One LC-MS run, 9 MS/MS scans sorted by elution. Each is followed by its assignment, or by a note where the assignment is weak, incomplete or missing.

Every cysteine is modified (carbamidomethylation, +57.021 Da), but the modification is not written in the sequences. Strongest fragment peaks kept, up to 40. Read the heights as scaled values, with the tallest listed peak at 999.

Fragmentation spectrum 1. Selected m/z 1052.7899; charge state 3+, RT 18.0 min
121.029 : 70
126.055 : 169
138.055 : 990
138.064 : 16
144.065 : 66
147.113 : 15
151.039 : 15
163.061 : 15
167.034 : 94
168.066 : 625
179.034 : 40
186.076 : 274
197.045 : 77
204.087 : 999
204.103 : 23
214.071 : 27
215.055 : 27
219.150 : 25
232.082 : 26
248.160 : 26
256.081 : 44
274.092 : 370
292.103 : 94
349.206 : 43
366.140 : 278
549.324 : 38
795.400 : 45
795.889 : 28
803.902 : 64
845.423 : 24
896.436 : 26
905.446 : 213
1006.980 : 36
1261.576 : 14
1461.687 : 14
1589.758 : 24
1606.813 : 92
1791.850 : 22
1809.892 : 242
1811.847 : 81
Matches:
1. FVEGSHN(HexNAc3Hex4NeuAc1)STVSLTTK as its M+1 isotope | probable, 90%
Ions assigned:
121.029 : 70 <none>
126.055 : 169 <none>
138.055 : 990 <HexNAc fragment>
138.064 : 16 <none>
144.065 : 66 <HexNAc fragment>
147.113 : 15 <y1>
151.039 : 15 <none>
163.061 : 15 <none>
167.034 : 94 <none>
168.066 : 625 <HexNAc-2H2O>
179.034 : 40 <none>
186.076 : 274 <HexNAc-H2O>
197.045 : 77 <none>
204.087 : 999 <HexNAc>
204.103 : 23 <none>
214.071 : 27 <none>
215.055 : 27 <none>
219.150 : 25 <a2>
232.082 : 26 <none>
248.160 : 26 <y2>
256.081 : 44 <none>
274.092 : 370 <NeuAc-H2O>
292.103 : 94 <NeuAc>
349.206 : 43 <y3>
366.140 : 278 <HexHexNAc>
549.324 : 38 <y5>
795.400 : 45 <none>
795.889 : 28 <none>
803.902 : 64 <Y0(2+)>
845.423 : 24 <none>
896.436 : 26 <none>
905.446 : 213 <Y1(2+)>
1006.980 : 36 <Y2(2+)>
1261.576 : 14 <none>
1461.687 : 14 <none>
1589.758 : 24 <none>
1606.813 : 92 <Y0>
1791.850 : 22 <none>
1809.892 : 242 <Y1>
1811.847 : 81 <none>

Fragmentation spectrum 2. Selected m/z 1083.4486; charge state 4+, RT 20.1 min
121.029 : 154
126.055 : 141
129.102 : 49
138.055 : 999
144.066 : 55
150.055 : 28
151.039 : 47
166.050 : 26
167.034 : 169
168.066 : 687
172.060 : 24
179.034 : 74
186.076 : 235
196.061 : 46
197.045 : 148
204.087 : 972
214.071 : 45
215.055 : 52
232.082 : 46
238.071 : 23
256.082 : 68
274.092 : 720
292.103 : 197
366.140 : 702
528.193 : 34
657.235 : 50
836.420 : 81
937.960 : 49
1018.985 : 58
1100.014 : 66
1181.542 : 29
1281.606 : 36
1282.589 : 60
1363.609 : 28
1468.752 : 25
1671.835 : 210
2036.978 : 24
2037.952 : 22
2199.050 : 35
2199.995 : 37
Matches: unassigned

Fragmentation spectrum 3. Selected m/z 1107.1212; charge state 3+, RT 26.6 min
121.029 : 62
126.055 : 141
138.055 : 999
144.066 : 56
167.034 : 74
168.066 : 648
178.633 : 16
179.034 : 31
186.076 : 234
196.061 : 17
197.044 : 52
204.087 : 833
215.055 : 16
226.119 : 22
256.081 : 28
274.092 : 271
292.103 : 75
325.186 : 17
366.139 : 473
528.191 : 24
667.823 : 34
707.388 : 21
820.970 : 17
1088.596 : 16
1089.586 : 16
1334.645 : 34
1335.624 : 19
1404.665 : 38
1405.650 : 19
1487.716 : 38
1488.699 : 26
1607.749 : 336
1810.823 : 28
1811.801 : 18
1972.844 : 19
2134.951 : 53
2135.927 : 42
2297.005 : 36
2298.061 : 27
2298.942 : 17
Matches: no confident match

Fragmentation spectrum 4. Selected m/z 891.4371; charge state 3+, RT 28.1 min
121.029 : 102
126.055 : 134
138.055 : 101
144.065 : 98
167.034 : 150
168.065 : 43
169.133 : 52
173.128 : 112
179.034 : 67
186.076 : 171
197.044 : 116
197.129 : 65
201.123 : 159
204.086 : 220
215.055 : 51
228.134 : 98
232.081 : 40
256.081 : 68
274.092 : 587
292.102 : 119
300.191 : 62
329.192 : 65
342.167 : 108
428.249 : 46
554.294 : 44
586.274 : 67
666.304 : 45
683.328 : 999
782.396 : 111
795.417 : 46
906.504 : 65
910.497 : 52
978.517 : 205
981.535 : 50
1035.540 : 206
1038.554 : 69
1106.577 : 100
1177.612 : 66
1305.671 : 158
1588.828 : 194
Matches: unidentified

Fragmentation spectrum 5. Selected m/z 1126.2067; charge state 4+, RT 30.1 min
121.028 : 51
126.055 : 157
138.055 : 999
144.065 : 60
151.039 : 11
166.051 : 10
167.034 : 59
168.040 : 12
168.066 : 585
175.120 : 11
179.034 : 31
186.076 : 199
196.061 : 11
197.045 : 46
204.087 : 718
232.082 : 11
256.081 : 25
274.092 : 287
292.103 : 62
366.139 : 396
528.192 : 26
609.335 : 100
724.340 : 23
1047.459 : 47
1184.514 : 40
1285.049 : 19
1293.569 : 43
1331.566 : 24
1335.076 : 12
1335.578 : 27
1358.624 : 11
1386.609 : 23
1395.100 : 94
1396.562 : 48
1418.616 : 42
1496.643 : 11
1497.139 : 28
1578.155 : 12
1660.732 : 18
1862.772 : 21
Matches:
1. SPYYN(HexNAc4Hex5NeuAc1)VSDEISFHCYDGYTLR as its M+2 isotope | probable, 90%
Ions assigned:
121.028 : 51 <none>
126.055 : 157 <none>
138.055 : 999 <HexNAc fragment>
144.065 : 60 <HexNAc fragment>
151.039 : 11 <none>
166.051 : 10 <none>
167.034 : 59 <none>
168.040 : 12 <none>
168.066 : 585 <HexNAc-2H2O>
175.120 : 11 <y1>
179.034 : 31 <none>
186.076 : 199 <HexNAc-H2O>
196.061 : 11 <none>
197.045 : 46 <none>
204.087 : 718 <HexNAc>
232.082 : 11 <none>
256.081 : 25 <none>
274.092 : 287 <NeuAc-H2O>
292.103 : 62 <NeuAc>
366.139 : 396 <HexHexNAc>
528.192 : 26 <Hex2HexNAc>
609.335 : 100 <y5>
724.340 : 23 <b6>
1047.459 : 47 <y8>
1184.514 : 40 <y9>
1285.049 : 19 <none>
1293.569 : 43 <Y0(2+)>
1331.566 : 24 <y10>
1335.076 : 12 <none>
1335.578 : 27 <none>
1358.624 : 11 <none>
1386.609 : 23 <none>
1395.100 : 94 <Y1(2+)>
1396.562 : 48 <none>
1418.616 : 42 <y11>
1496.643 : 11 <Y2(2+)>
1497.139 : 28 <Y2(2+)+i>
1578.155 : 12 <none>
1660.732 : 18 <y13>
1862.772 : 21 <b15>

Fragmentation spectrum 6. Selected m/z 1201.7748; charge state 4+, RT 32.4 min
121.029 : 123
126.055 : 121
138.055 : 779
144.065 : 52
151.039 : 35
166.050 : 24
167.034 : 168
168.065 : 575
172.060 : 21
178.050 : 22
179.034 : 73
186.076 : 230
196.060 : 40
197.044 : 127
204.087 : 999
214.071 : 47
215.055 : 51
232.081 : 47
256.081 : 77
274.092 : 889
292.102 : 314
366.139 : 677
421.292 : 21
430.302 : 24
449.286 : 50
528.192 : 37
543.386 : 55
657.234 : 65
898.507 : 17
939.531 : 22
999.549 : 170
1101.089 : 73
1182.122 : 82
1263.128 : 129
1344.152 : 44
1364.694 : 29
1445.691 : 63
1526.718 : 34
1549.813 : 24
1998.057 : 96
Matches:
1. VVLHPN(HexNAc5Hex6Fuc1NeuAc3)YSQVDIGLIK as its M+2 isotope | probable, 90%
Ions assigned:
121.029 : 123 <none>
126.055 : 121 <none>
138.055 : 779 <HexNAc fragment>
144.065 : 52 <HexNAc fragment>
151.039 : 35 <none>
166.050 : 24 <none>
167.034 : 168 <none>
168.065 : 575 <HexNAc-2H2O>
172.060 : 21 <none>
178.050 : 22 <none>
179.034 : 73 <none>
186.076 : 230 <HexNAc-H2O>
196.060 : 40 <none>
197.044 : 127 <none>
204.087 : 999 <HexNAc>
214.071 : 47 <none>
215.055 : 51 <none>
232.081 : 47 <none>
256.081 : 77 <none>
274.092 : 889 <NeuAc-H2O>
292.102 : 314 <NeuAc>
366.139 : 677 <HexHexNAc>
421.292 : 21 <a4>
430.302 : 24 <y4>
449.286 : 50 <b4>
528.192 : 37 <Hex2HexNAc>
543.386 : 55 <y5>
657.234 : 65 <HexHexNAcNeuAc>
898.507 : 17 <none>
939.531 : 22 <none>
999.549 : 170 <Y1(2+)>
1101.089 : 73 <Y2(2+)>
1182.122 : 82 <Y3(2+)>
1263.128 : 129 <Y4(2+)>
1344.152 : 44 <Y5(2+)>
1364.694 : 29 <none>
1445.691 : 63 <none>
1526.718 : 34 <none>
1549.813 : 24 <none>
1998.057 : 96 <Y1>

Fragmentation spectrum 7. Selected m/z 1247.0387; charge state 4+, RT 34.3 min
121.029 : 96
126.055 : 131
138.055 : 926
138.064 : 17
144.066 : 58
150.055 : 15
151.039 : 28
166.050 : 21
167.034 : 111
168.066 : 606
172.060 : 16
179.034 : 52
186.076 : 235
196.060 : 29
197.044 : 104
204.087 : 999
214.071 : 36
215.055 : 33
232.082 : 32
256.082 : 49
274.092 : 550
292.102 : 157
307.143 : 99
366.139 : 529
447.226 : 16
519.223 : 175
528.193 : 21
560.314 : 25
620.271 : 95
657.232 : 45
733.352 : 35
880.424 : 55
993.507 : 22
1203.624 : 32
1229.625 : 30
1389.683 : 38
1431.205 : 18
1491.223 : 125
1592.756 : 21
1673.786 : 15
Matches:
1. ITYSIVQTN(HexNAc4Hex5NeuAc2)CSKENFLFLTPDCK as its M+2 isotope | probable, 90%
Ions assigned:
121.029 : 96 <none>
126.055 : 131 <none>
138.055 : 926 <HexNAc fragment>
138.064 : 17 <none>
144.066 : 58 <HexNAc fragment>
150.055 : 15 <none>
151.039 : 28 <none>
166.050 : 21 <none>
167.034 : 111 <none>
168.066 : 606 <HexNAc-2H2O>
172.060 : 16 <none>
179.034 : 52 <none>
186.076 : 235 <HexNAc-H2O>
196.060 : 29 <none>
197.044 : 104 <none>
204.087 : 999 <HexNAc>
214.071 : 36 <none>
215.055 : 33 <none>
232.082 : 32 <none>
256.082 : 49 <none>
274.092 : 550 <NeuAc-H2O>
292.102 : 157 <NeuAc>
307.143 : 99 <y2>
366.139 : 529 <HexHexNAc>
447.226 : 16 <b4-H2O>
519.223 : 175 <y4>
528.193 : 21 <Hex2HexNAc>
560.314 : 25 <none>
620.271 : 95 <y5>
657.232 : 45 <HexHexNAcNeuAc>
733.352 : 35 <y6>
880.424 : 55 <y7>
993.507 : 22 <y8>
1203.624 : 32 <none>
1229.625 : 30 <none>
1389.683 : 38 <Y0(2+)>
1431.205 : 18 <none>
1491.223 : 125 <Y1(2+)>
1592.756 : 21 <Y2(2+)>
1673.786 : 15 <Y3(2+)>

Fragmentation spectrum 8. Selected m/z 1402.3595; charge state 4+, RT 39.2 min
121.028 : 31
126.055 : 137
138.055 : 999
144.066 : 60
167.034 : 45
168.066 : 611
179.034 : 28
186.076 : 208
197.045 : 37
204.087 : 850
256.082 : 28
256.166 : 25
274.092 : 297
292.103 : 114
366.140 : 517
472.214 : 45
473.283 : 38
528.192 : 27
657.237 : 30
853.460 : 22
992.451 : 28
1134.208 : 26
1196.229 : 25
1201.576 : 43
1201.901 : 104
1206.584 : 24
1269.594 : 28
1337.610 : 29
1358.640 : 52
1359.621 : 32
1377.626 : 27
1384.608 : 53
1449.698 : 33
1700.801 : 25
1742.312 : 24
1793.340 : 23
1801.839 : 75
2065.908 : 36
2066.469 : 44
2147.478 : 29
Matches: not identified

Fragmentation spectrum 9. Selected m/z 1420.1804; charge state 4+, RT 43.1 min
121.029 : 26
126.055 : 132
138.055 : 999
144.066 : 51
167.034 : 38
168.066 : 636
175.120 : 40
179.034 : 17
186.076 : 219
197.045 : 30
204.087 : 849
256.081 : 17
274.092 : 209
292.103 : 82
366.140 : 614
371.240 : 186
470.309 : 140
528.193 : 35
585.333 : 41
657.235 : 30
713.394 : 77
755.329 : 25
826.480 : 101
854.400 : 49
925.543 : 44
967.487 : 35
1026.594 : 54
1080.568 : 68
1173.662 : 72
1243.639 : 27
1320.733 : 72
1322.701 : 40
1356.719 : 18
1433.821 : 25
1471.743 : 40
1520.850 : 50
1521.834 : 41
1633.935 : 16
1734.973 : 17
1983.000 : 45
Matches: no peptide assigned

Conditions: Sample: Homo sapiens. Conditions of this sample: material: serum; clinical group: HLA-conferred type 1 diabetes risk. Enzyme: trypsin. Fragmentation by HCD; spectra measured on Q Exactive HF.